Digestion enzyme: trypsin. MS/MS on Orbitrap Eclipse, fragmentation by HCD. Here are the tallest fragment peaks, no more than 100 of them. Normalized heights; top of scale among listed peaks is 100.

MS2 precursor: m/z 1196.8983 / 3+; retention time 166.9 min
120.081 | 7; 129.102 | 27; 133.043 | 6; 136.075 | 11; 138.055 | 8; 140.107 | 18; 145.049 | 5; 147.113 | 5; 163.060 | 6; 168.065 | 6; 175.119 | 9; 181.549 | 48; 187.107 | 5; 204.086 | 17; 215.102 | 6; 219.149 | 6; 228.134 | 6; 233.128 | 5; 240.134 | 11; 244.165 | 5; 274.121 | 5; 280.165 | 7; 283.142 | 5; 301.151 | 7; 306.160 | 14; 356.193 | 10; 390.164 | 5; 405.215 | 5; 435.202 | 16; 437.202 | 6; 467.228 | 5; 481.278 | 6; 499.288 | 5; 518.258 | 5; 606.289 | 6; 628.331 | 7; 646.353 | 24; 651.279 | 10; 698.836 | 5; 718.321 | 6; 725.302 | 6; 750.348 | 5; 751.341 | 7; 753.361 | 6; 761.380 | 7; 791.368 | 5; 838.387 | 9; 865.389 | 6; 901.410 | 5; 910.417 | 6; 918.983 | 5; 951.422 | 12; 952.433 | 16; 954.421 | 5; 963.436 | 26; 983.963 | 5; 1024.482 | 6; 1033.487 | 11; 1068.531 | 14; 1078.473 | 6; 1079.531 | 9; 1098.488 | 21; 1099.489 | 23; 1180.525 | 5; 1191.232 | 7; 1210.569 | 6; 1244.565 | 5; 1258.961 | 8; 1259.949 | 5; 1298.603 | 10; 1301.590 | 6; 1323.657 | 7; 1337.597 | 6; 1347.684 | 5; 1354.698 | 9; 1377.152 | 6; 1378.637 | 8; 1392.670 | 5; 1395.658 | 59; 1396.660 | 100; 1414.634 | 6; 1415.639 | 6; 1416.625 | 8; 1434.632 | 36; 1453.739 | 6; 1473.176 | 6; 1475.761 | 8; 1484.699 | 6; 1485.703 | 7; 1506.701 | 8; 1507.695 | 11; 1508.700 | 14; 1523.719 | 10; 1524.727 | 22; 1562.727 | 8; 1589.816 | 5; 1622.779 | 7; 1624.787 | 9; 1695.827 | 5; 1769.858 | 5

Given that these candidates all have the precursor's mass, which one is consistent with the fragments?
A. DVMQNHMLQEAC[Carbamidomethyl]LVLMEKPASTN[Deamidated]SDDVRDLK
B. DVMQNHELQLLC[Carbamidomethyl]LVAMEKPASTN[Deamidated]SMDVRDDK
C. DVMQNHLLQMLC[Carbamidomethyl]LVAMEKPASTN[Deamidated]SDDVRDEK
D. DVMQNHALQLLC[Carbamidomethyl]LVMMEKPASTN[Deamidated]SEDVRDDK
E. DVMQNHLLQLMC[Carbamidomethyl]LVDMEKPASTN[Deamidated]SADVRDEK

C, DVMQNHLLQMLC[Carbamidomethyl]LVAMEKPASTN[Deamidated]SDDVRDEK. Matched b and y ions per candidate: 3 for A, 3 for B, 14 for C, 8 for D and 10 for E.

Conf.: almost certain
Peak annotations: 129.102 (y1-H2O), 133.043 (immonium C(cam)), 147.113 (y1), 187.107 (a2), 215.102 (b2), 467.228 (b8-H2O^2), 646.353 (y5), 725.302 (b6), 761.380 (y6), 838.387 (b7), 963.436 (y8), 1078.473 (y9), 1079.531 (b9), 1191.232 (prec-NH3^3), 1210.569 (b10), 1323.657 (b11), 1416.625 (y13-H2O), 1434.632 (y13), 1562.727 (y14), 1695.827 (b14)